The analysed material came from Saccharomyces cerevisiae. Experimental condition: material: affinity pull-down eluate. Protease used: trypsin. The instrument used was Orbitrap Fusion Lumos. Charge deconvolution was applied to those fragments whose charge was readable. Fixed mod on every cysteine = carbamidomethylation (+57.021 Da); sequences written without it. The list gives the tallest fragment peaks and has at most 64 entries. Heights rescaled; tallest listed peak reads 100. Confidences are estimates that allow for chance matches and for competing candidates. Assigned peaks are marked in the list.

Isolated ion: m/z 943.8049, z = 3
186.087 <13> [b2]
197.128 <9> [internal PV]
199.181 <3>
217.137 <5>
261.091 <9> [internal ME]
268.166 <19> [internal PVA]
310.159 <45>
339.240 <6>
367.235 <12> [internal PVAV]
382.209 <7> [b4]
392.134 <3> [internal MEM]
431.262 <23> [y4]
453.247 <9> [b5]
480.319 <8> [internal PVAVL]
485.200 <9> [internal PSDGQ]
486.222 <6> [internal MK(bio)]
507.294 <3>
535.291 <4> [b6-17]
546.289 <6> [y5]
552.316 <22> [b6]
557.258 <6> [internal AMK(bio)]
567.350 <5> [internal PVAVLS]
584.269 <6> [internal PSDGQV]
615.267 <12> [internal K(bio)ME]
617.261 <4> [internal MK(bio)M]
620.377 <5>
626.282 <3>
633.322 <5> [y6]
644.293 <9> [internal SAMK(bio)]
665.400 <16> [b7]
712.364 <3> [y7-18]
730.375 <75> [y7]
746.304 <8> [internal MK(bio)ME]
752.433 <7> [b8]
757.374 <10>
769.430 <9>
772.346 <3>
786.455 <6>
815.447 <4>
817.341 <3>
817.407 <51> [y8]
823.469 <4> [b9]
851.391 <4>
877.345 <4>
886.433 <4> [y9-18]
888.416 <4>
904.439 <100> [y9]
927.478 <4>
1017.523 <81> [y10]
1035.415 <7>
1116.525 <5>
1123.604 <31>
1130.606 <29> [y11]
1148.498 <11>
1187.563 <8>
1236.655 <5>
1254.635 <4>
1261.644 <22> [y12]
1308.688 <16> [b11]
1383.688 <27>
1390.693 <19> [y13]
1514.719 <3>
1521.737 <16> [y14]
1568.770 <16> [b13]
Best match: GQPVAVLSAMK(bio)MEMIISSPSDGQVK
Match confidence: 90%
Not ruled out: none found
Molecular formula: C121H205N31O38S4
Monoisotopic mass: 2828.3945 Da
Protein match: Pyruvate carboxylase 1 (PYC1, P11154)
Location: 1125-1149
Protein's organism: Saccharomyces cerevisiae
Residues the ladder does not order: G1-Q2, P3-V4, M10-K11, G22-K25